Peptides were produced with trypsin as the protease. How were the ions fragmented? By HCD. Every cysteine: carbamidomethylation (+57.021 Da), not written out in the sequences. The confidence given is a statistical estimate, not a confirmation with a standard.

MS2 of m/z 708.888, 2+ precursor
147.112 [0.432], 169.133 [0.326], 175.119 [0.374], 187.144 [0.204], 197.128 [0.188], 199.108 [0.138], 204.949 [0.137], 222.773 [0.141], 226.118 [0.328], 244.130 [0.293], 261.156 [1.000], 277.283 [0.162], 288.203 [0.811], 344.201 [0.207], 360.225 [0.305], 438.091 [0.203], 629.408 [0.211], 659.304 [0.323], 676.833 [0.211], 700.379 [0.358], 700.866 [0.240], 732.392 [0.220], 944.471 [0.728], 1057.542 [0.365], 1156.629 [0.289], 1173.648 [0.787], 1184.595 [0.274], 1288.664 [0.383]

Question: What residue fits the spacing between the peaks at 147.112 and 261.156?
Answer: The gap comes to 114.044. The residue that fits is asparagine (N), residue mass 114.043.

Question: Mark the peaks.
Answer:
m/z 147.112: y1+
m/z 261.156: y2+
m/z 360.225: y3+
m/z 1173.648: y11+
m/z 1288.664: y12+
m/z 244.130: b2+
m/z 944.471: b9+
m/z 1057.542: b10+
m/z 1156.629: b11+
m/z 226.118: b2-H2O+
m/z 700.379: prec-NH3++

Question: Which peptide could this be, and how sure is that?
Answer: {"KDVDSSIAQIVNK": 0.99}